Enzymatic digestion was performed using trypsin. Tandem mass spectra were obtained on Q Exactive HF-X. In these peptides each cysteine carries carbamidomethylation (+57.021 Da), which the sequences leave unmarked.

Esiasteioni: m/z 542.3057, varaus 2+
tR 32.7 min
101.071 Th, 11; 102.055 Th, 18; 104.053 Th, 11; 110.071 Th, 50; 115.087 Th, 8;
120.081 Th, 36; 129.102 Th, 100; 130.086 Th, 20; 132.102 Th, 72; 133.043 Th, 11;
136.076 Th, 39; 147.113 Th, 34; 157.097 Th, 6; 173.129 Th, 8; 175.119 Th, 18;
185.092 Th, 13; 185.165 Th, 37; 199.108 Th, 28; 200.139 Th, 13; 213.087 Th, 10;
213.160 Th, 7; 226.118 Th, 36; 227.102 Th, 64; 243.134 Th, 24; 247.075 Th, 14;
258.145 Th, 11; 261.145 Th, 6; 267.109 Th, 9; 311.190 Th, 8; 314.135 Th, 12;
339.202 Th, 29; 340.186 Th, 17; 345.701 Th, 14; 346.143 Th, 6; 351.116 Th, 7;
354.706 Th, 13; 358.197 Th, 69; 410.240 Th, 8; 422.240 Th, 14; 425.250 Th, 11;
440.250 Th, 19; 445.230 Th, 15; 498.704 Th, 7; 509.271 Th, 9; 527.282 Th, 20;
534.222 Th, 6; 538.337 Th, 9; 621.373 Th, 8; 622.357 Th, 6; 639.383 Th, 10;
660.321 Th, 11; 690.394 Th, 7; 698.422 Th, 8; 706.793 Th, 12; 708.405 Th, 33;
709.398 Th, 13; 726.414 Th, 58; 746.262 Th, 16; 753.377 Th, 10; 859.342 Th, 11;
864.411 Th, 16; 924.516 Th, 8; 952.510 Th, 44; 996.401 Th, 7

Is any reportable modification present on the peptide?
No modifications to list.

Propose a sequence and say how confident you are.
1. KAPQLTSPEL | 0.99

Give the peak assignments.
- 132.10: y1
- 261.15: y2
- 358.20: y3
- 445.23: y4
- 200.14: b2
- 425.25: b4
- 538.34: b5
- 639.38: b6
- 726.41: b7
- 952.51: b9
- 243.13: y2-H2O
- 340.19: y3-H2O
- 621.37: b6-H2O
- 622.36: b6-NH3
- 311.19: b6-H2O++
- 708.41: b7-H2O
- 354.71: b7-H2O++
- 698.42: a7
- 924.52: a9
- 314.14: int. SPE
- 339.20: int. PQL
- 410.24: int. APQL
- 440.25: int. PQLT
- 527.28: int. PQLTS
- 101.07: immonium Q
- 102.06: immonium E

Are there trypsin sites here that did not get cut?
The count is 1, after K1.

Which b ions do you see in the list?
b2, b4, b5, b6, b7 and b9.